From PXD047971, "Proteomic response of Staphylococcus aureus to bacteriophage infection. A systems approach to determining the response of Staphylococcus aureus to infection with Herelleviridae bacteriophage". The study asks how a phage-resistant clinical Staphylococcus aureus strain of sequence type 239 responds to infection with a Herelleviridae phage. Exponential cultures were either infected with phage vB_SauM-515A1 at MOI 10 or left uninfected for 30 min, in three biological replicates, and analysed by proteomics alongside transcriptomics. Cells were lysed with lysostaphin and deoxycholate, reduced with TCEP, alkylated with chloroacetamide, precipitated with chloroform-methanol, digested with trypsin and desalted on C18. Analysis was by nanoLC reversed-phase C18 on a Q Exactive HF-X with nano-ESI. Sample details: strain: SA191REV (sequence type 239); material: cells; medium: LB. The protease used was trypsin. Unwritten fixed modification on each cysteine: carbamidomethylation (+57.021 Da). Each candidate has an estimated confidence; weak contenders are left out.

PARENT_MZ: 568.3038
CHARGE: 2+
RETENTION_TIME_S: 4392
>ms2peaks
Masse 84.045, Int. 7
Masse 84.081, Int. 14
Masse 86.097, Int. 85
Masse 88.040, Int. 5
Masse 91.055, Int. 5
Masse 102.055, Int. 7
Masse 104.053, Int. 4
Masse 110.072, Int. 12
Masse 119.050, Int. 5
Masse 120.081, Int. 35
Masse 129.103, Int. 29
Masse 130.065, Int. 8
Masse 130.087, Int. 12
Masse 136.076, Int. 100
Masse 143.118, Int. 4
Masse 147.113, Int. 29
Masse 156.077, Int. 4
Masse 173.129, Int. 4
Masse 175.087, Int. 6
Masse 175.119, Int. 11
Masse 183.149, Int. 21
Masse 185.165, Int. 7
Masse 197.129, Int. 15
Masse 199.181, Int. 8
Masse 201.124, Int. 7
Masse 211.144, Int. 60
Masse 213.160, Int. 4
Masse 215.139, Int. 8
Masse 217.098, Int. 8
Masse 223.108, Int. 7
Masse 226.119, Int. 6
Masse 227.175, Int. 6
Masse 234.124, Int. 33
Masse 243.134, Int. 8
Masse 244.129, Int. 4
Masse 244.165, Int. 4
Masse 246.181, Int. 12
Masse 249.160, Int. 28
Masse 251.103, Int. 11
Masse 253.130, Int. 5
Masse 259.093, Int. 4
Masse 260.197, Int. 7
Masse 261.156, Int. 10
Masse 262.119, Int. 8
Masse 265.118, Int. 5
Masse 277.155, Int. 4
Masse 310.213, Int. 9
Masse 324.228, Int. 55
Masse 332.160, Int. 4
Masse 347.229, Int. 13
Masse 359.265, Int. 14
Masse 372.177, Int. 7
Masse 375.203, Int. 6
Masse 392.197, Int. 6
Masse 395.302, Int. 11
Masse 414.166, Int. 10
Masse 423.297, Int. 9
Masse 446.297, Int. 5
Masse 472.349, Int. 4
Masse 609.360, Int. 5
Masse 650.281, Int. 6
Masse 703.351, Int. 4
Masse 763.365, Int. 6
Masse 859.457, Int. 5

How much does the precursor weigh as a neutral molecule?
1134.593 Da [(m/z − 1.00728) × 2].

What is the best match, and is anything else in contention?
LYSYYVSLK
Confidence in the match: very high

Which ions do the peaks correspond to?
{"y1": 147.113, "y2": 260.197, "y3": 347.229, "y4": 446.297, "y5": 609.360, "y7": 859.457, "b2": 277.155, "y1-H2O": 129.103, "y1-NH3": 130.087, "y4-NH3++": 215.139, "a2": 249.160, "internal YSY": 414.166, "K-NH3 immonium": 84.081, "L/I immonium": 86.097, "Y immonium": 136.076}

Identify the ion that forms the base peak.
The peak at m/z 136.076 is the ion Y immonium, which here means the immonium ion of tyrosine.

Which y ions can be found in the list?
y1, y2, y3, y4, y5 and y7.